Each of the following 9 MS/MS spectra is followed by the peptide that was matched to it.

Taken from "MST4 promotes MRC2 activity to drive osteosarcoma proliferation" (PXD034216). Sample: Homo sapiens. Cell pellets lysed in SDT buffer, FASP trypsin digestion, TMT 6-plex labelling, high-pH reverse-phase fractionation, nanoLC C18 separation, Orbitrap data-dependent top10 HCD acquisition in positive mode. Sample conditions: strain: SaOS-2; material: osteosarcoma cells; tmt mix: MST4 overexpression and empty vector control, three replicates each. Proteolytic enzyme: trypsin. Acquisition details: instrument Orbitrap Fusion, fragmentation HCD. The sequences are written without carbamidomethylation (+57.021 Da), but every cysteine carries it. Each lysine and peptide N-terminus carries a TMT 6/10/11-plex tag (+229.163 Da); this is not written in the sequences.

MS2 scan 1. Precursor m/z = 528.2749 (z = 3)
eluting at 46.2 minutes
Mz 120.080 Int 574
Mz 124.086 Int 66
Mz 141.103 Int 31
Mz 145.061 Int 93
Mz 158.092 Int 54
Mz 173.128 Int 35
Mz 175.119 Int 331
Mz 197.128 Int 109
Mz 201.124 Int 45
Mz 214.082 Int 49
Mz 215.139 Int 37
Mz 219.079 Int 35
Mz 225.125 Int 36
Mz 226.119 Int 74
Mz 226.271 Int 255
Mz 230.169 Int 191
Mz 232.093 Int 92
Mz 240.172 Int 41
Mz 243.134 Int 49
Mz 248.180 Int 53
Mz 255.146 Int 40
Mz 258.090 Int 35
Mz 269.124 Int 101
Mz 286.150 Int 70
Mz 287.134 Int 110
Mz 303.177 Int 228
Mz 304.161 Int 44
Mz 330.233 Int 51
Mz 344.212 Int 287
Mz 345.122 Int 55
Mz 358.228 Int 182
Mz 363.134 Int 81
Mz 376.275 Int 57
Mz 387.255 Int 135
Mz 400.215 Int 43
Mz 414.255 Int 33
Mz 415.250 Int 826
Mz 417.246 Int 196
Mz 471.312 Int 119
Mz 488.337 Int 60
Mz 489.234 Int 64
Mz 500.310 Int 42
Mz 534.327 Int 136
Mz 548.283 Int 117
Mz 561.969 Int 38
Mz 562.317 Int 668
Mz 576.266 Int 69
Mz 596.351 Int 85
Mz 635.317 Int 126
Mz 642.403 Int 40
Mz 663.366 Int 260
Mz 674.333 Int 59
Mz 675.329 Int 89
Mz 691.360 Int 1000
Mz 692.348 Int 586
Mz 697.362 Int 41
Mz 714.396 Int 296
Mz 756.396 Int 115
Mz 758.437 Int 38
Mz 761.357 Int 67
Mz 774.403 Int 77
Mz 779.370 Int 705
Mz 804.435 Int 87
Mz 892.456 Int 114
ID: NAFEISGSMIER
Reliability: 99%
Alternatives: -
Modified residues: only the fixed ones | Elemental formula: C65[13C]4H112N17[15N]O22S | Monoisotopic mass: 1581.8024 Da | Bonds covered: 10 of 11
What each peak is:
| m/z | ion |
|---|---|
| 120.080 | F immonium |
| 145.061 | internal SG |
| 158.092 | y1-NH3 |
| 173.128 | internal IS-CO |
| 175.119 | y1 |
| 201.124 | internal IS |
| 214.082 | internal SGS-H2O |
| 215.139 | internal EI-CO |
| 219.079 | internal SM |
| 225.125 | internal EI-H2O |
| 230.169 | cleaved tag |
| 232.093 | internal SGS |
| 243.134 | internal EI |
| 286.150 | y2-H2O |
| 287.134 | y2-NH3 |
| 304.161 | y2 |
| 344.212 | b1 |
| 363.134 | internal SGSM |
| 387.255 | a2 |
| 400.215 | y3-NH3 |
| 415.250 | b2 |
| 417.246 | y3 |
| 534.327 | a3 |
| 548.283 | y4 |
| 562.317 | b3 |
| 635.317 | y5 |
| 663.366 | a4 |
| 674.333 | b4-NH3 |
| 691.360 | b4 |
| 761.357 | y7-H2O |
| 779.370 | y7 |
| 892.456 | y8 |

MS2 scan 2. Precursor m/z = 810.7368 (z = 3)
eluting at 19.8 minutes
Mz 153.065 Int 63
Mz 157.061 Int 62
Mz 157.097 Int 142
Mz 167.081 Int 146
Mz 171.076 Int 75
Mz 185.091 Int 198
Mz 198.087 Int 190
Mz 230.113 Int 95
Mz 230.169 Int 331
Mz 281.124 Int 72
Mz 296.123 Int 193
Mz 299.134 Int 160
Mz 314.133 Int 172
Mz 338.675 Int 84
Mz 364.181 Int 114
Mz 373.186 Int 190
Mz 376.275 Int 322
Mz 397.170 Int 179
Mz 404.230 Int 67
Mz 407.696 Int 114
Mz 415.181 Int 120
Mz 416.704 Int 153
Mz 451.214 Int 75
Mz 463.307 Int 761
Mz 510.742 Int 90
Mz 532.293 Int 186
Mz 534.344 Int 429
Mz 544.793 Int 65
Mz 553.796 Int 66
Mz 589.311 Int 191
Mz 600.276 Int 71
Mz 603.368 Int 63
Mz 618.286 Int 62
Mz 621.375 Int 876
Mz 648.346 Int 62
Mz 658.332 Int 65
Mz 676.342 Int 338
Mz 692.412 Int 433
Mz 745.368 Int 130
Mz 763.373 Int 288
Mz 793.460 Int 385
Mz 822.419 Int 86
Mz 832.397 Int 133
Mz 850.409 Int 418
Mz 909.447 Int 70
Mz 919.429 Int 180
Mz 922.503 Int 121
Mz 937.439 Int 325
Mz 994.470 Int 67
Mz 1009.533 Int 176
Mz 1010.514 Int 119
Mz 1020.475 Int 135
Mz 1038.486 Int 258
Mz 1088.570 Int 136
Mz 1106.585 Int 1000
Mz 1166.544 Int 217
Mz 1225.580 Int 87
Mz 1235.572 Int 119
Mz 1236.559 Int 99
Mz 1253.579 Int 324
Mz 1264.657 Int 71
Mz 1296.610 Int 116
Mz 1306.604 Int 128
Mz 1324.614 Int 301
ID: SSQGSSSSTQSAPSETASASK
Reliability: 99%
Alternatives: -
Modified residues: only the fixed ones | Elemental formula: C91[13C]8H166N26[15N]2O42 | Monoisotopic mass: 2429.1923 Da | Bonds covered: 19 of 20
What each peak is:
| m/z | ion |
|---|---|
| 157.097 | internal PS-CO |
| 167.081 | internal PS-H2O |
| 185.091 | internal PS |
| 230.113 | internal TQ |
| 230.169 | cleaved tag |
| 296.123 | internal PSE-H2O |
| 314.133 | internal PSE |
| 376.275 | y1 |
| 404.230 | b2 |
| 415.181 | internal PSET |
| 463.307 | y2 |
| 532.293 | b3 |
| 534.344 | y3 |
| 544.793 | y9-H2O^2 |
| 553.796 | y9^2 |
| 589.311 | b4 |
| 603.368 | y4-H2O |
| 621.375 | y4 |
| 648.346 | a5 |
| 658.332 | b5-H2O |
| 676.342 | b5 |
| 692.412 | y5 |
| 745.368 | b6-H2O |
| 763.373 | b6 |
| 793.460 | y6 |
| 832.397 | b7-H2O |
| 850.409 | b7 |
| 909.447 | a8 |
| 919.429 | b8-H2O |
| 922.503 | y7 |
| 937.439 | b8 |
| 1009.533 | y8 |
| 1020.475 | b9-H2O |
| 1038.486 | b9 |
| 1088.570 | y9-H2O |
| 1106.585 | y9 |
| 1166.544 | b10 |
| 1225.580 | a11 |
| 1235.572 | b11-H2O |
| 1236.559 | b11-NH3 |
| 1253.579 | b11 |
| 1264.657 | y11 |
| 1296.610 | a12 |
| 1306.604 | b12-H2O |
| 1324.614 | b12 |

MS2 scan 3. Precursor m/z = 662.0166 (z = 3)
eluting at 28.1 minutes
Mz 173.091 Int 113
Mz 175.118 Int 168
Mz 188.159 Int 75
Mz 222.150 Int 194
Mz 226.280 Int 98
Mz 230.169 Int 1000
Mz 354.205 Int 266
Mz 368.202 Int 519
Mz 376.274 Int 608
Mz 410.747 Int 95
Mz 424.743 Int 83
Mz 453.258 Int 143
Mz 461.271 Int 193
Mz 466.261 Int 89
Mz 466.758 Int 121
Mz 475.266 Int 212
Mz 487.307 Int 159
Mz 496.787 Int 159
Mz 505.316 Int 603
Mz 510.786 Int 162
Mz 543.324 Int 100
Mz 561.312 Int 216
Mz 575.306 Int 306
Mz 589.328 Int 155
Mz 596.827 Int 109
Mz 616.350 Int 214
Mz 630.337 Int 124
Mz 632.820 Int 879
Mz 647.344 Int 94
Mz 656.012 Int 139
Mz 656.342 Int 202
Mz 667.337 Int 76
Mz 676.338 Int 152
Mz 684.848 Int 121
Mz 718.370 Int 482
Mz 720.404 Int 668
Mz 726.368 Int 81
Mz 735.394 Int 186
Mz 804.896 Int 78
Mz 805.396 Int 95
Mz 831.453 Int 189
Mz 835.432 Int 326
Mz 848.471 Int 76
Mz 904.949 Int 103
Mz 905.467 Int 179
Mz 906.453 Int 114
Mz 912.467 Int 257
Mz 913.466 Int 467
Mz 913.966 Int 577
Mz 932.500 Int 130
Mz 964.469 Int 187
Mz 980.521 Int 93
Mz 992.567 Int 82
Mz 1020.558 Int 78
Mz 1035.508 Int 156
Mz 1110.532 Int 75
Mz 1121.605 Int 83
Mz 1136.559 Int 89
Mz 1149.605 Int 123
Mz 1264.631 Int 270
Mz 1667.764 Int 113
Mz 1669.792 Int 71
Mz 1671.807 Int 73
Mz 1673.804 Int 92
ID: GRYEITAEDSQEK
Reliability: 99%
Alternatives: -
Modified residues: only the fixed ones | Elemental formula: C79[13C]8H140N20[15N]2O30 | Monoisotopic mass: 1983.0315 Da | Bonds covered: 10 of 12
What each peak is:
| m/z | ion |
|---|---|
| 173.091 | internal TA |
| 222.150 | b2^2 |
| 230.169 | cleaved tag |
| 368.202 | b4^2 |
| 376.274 | y1 |
| 424.743 | b5^2 |
| 466.261 | b6-H2O^2 |
| 466.758 | b6-NH3^2 |
| 475.266 | b6^2 |
| 487.307 | y2-H2O |
| 505.316 | y2 |
| 510.786 | b7^2 |
| 575.306 | b8^2 |
| 589.328 | b3-NH3 |
| 616.350 | y3-NH3 |
| 632.820 | b9^2 |
| 656.012 | precursor-H2O^3 |
| 656.342 | precursor-NH3^3 |
| 667.337 | b10-H2O^2 |
| 676.338 | b10^2 |
| 718.370 | b4-NH3 |
| 720.404 | y4 |
| 735.394 | b4 |
| 831.453 | b5-NH3 |
| 835.432 | y5 |
| 848.471 | b5 |
| 932.500 | b6-NH3 |
| 964.469 | y6 |
| 992.567 | a7 |
| 1020.558 | b7 |
| 1035.508 | y7 |
| 1121.605 | a8 |
| 1136.559 | y8 |
| 1149.605 | b8 |
| 1264.631 | b9 |

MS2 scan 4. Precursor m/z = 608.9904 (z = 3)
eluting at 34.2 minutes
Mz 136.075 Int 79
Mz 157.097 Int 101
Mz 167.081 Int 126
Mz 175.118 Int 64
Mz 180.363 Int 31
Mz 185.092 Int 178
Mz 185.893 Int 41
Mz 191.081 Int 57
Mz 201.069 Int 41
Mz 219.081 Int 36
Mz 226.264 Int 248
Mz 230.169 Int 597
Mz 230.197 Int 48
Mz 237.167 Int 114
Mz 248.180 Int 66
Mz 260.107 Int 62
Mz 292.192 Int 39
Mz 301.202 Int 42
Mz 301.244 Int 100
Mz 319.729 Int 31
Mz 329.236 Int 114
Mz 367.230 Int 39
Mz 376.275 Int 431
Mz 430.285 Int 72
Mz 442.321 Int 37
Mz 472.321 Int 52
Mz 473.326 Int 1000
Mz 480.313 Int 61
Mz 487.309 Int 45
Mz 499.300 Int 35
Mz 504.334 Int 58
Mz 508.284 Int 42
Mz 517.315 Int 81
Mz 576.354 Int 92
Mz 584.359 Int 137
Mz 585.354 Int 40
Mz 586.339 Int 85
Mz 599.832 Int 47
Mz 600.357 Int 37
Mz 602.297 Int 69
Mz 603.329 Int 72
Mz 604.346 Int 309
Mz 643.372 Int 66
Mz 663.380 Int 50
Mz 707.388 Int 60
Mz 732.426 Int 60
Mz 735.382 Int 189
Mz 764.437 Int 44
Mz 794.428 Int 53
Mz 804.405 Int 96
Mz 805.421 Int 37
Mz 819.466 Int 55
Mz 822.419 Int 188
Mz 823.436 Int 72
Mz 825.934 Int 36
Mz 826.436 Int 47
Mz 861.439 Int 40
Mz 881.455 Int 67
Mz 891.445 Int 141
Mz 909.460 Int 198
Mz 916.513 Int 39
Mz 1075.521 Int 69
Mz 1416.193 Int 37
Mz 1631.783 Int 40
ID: VTSSMSSPSMQPK
Reliability: 99%
Alternatives: -
Modified residues: only the fixed ones | Elemental formula: C71[13C]8H135N17[15N]2O25S2 | Monoisotopic mass: 1823.9527 Da | Bonds covered: 12 of 12
What each peak is:
| m/z | ion |
|---|---|
| 157.097 | internal SP-CO |
| 167.081 | internal SP-H2O |
| 185.092 | internal SP |
| 201.069 | internal SM-H2O |
| 219.081 | internal SM |
| 230.169 | cleaved tag |
| 237.167 | y2^2 |
| 260.107 | internal MQ |
| 301.202 | y3^2 |
| 301.244 | a1 |
| 329.236 | b1 |
| 376.275 | y1 |
| 430.285 | b2 |
| 473.326 | y2 |
| 499.300 | b3-H2O |
| 517.315 | b3 |
| 576.354 | a4 |
| 584.359 | y3-NH3 |
| 586.339 | b4-H2O |
| 602.297 | y9-H2O^2 |
| 604.346 | b4 |
| 707.388 | a5 |
| 732.426 | y4 |
| 735.382 | b5 |
| 794.428 | a6 |
| 804.405 | b6-H2O |
| 819.466 | y5 |
| 822.419 | b6 |
| 881.455 | a7 |
| 891.445 | b7-H2O |
| 909.460 | b7 |
| 916.513 | y6 |
| 1075.521 | b9-H2O |

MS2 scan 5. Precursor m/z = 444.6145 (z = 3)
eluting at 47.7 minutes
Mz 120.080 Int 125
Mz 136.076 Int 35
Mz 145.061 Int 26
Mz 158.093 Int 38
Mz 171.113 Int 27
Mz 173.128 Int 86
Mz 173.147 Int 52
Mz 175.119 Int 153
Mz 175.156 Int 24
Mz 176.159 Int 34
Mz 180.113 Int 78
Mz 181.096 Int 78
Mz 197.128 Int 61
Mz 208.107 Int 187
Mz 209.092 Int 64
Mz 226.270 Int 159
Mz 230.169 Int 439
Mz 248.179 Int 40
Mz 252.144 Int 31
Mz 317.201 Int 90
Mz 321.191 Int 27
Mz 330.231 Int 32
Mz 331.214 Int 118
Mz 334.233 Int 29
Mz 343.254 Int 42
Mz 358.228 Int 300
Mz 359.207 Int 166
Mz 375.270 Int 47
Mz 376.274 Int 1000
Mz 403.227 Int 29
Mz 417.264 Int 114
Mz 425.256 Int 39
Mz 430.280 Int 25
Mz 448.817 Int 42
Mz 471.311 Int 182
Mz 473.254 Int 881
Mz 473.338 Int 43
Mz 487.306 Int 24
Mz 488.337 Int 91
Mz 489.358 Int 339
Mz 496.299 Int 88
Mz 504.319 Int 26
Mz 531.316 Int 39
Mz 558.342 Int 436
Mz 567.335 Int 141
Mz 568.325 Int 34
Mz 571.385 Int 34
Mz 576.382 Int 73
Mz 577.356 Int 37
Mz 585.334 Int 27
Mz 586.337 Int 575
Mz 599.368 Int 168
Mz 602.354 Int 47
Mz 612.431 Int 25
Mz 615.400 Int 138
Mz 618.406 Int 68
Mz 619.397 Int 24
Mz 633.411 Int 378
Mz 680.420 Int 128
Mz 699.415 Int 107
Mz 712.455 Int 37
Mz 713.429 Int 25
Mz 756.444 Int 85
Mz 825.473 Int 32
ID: ENLLGSIK
Reliability: 99%
Alternatives: -
Modified residues: only the fixed ones | Elemental formula: C54[13C]8H108N12[15N]2O17 | Monoisotopic mass: 1330.8226 Da | Bonds covered: 7 of 7
What each peak is:
| m/z | ion |
|---|---|
| 145.061 | internal GS |
| 171.113 | internal LG |
| 230.169 | cleaved tag |
| 331.214 | a1 |
| 359.207 | b1 |
| 376.274 | y1 |
| 473.254 | b2 |
| 489.358 | y2 |
| 558.342 | a3 |
| 568.325 | b3-H2O |
| 586.337 | b3 |
| 615.400 | y4-H2O |
| 633.411 | y4 |
| 699.415 | b4 |
| 756.444 | b5 |
| 825.473 | b6-H2O |

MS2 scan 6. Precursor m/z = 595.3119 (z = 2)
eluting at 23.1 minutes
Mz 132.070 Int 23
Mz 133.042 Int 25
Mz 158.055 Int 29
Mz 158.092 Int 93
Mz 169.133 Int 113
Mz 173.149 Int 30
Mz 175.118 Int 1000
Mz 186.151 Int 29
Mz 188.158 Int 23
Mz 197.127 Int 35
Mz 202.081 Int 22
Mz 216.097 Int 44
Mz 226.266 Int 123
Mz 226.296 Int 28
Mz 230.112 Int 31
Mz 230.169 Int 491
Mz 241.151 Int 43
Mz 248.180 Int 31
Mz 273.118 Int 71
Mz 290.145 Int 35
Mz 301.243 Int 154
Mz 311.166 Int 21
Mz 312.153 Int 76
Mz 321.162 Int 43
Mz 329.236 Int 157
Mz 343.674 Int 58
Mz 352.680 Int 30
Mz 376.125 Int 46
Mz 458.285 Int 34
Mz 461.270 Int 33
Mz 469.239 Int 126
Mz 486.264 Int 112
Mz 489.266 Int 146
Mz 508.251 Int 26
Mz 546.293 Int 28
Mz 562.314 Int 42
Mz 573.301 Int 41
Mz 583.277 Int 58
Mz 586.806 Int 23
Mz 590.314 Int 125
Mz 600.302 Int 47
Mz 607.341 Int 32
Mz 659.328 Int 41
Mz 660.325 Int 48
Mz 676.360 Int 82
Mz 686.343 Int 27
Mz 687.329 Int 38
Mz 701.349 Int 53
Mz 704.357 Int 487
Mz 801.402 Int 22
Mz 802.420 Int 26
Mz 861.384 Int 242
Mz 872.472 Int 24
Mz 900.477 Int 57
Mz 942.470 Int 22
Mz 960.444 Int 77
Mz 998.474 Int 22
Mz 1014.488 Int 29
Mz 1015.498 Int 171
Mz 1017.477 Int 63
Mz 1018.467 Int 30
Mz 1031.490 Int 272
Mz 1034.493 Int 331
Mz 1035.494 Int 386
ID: VCTNPVDR
Reliability: 99%
Alternatives: -
Modified residues: only the fixed ones | Elemental formula: C46[13C]4H85N14[15N]O16S | Monoisotopic mass: 1188.6124 Da | Bonds covered: 7 of 7
What each peak is:
| m/z | ion |
|---|---|
| 133.042 | C(cam) immonium |
| 158.092 | y1-NH3 |
| 169.133 | internal PV-CO |
| 175.118 | y1 |
| 197.127 | internal PV |
| 216.097 | internal TN |
| 230.169 | cleaved tag |
| 273.118 | y2-NH3 |
| 290.145 | y2 |
| 301.243 | a1 |
| 312.153 | internal PVD |
| 329.236 | b1 |
| 376.125 | internal CTN |
| 461.270 | a2 |
| 469.239 | y4-NH3 |
| 486.264 | y4 |
| 489.266 | b2 |
| 562.314 | a3 |
| 583.277 | y5-NH3 |
| 590.314 | b3 |
| 600.302 | y5 |
| 676.360 | a4 |
| 686.343 | b4-H2O |
| 687.329 | b4-NH3 |
| 701.349 | y6 |
| 704.357 | b4 |
| 801.402 | b5 |
| 861.384 | y7 |
| 900.477 | b6 |
| 998.474 | b7-NH3 |
| 1015.498 | b7 |

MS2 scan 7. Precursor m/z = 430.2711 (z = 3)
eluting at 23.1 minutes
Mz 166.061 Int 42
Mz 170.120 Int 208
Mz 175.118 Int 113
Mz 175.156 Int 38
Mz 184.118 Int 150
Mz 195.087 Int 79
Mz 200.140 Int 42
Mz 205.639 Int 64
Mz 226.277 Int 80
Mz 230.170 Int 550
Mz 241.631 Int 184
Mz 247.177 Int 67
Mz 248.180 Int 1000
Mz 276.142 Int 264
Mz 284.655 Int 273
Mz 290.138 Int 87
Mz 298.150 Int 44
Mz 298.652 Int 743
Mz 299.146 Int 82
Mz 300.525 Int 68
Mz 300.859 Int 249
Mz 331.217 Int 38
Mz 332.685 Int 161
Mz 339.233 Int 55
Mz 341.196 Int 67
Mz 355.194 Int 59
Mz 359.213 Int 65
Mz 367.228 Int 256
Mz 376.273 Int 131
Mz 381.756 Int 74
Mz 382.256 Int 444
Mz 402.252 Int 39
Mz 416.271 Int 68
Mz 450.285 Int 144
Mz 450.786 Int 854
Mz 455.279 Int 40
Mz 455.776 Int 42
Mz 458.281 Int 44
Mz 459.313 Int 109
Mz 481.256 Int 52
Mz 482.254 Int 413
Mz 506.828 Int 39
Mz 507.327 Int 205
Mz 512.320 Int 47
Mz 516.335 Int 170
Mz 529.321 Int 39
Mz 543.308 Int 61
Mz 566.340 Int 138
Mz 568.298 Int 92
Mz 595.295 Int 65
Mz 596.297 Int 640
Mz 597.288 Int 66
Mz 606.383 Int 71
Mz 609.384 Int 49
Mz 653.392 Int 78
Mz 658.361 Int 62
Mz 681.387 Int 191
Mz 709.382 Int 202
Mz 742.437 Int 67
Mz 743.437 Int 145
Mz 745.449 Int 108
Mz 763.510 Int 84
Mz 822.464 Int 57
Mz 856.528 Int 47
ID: VEAEVKR
Reliability: 85%
Alternatives: -
Modified residues: only the fixed ones | Elemental formula: C51[13C]8H103N13[15N]2O16 | Monoisotopic mass: 1287.7916 Da | Bonds covered: 4 of 6
What each peak is:
| m/z | ion |
|---|---|
| 175.118 | y1 |
| 230.170 | cleaved tag |
| 416.271 | y5^2 |
| 458.281 | b2 |
| 529.321 | b3 |
| 658.361 | b4 |

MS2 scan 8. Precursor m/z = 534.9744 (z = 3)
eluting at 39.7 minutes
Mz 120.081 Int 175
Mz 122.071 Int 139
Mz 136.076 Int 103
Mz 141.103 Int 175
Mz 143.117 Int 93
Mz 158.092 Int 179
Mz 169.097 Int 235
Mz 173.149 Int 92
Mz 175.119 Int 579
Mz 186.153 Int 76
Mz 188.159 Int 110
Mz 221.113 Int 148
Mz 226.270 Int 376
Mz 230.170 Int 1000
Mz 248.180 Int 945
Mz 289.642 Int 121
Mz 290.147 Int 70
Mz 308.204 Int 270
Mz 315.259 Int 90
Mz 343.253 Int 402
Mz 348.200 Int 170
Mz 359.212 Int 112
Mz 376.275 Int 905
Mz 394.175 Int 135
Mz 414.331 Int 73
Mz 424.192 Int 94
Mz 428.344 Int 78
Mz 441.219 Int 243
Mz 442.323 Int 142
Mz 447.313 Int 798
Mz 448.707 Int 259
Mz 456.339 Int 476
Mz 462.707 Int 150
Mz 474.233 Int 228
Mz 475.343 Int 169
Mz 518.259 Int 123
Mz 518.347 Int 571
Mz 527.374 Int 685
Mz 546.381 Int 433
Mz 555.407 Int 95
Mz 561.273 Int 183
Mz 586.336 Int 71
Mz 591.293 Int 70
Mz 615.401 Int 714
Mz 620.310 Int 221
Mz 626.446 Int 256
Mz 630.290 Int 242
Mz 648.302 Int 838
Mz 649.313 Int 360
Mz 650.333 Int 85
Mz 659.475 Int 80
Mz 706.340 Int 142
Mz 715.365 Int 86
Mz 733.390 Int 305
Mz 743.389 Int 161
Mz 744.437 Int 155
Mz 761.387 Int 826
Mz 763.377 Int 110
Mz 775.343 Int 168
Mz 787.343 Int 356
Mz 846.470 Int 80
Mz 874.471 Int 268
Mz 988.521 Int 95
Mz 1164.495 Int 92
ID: EDSSLLNPAAK
Reliability: 99%
Alternatives: -
Modified residues: only the fixed ones | Elemental formula: C64[13C]8H121N15[15N]2O23 | Monoisotopic mass: 1601.9030 Da | Bonds covered: 9 of 10
What each peak is:
| m/z | ion |
|---|---|
| 230.170 | cleaved tag |
| 308.204 | y4^2 |
| 359.212 | b1 |
| 376.275 | y1 |
| 447.313 | y2 |
| 518.347 | y3 |
| 561.273 | b3 |
| 615.401 | y4 |
| 620.310 | a4 |
| 630.290 | b4-H2O |
| 648.302 | b4 |
| 733.390 | a5 |
| 761.387 | b5 |
| 846.470 | a6 |
| 874.471 | b6 |
| 988.521 | b7 |

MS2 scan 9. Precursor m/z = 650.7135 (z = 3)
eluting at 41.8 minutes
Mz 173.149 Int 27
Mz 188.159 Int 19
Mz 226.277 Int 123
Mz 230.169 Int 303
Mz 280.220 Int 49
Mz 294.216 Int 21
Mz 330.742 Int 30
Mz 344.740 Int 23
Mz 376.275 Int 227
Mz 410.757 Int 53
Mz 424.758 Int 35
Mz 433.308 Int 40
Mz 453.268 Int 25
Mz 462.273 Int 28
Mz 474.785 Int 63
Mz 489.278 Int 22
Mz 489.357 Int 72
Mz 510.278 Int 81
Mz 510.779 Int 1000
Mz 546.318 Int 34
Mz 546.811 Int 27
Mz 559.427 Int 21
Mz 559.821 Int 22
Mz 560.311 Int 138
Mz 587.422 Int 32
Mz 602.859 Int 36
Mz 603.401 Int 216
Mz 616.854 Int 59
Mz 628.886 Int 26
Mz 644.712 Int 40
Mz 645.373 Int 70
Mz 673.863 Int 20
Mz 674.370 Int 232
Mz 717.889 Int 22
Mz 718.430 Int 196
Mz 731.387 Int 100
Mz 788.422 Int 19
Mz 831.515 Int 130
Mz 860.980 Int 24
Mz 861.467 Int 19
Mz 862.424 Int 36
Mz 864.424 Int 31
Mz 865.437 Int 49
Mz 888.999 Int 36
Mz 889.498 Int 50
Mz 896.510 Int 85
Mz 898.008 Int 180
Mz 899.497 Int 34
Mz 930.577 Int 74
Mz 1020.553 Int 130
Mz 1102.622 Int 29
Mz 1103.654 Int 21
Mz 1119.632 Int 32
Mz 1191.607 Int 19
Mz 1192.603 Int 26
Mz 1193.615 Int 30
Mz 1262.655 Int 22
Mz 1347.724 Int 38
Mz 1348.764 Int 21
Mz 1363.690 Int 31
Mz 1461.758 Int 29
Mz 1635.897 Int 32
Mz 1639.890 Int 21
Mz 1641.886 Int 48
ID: KTCGDVLDNLK
Reliability: 99%
Alternatives: -
Modified residues: only the fixed ones | Elemental formula: C76[13C]12H151N18[15N]3O25S | Monoisotopic mass: 1949.1224 Da | Bonds covered: 10 of 10
What each peak is:
| m/z | ion |
|---|---|
| 230.169 | cleaved tag |
| 294.216 | b1^2 |
| 344.740 | b2^2 |
| 376.275 | y1 |
| 424.758 | b3^2 |
| 453.268 | b4^2 |
| 489.357 | y2 |
| 510.779 | b5^2 |
| 559.427 | a1 |
| 560.311 | b6^2 |
| 587.422 | b1 |
| 603.401 | y3 |
| 616.854 | b7^2 |
| 644.712 | precursor-H2O^3 |
| 674.370 | b8^2 |
| 718.430 | y4 |
| 731.387 | b9^2 |
| 831.515 | y5 |
| 930.577 | y6 |
| 1020.553 | b5 |
| 1102.622 | y8 |
| 1119.632 | b6 |
| 1262.655 | y9 |
| 1347.724 | b8 |
| 1363.690 | y10 |
| 1461.758 | b9 |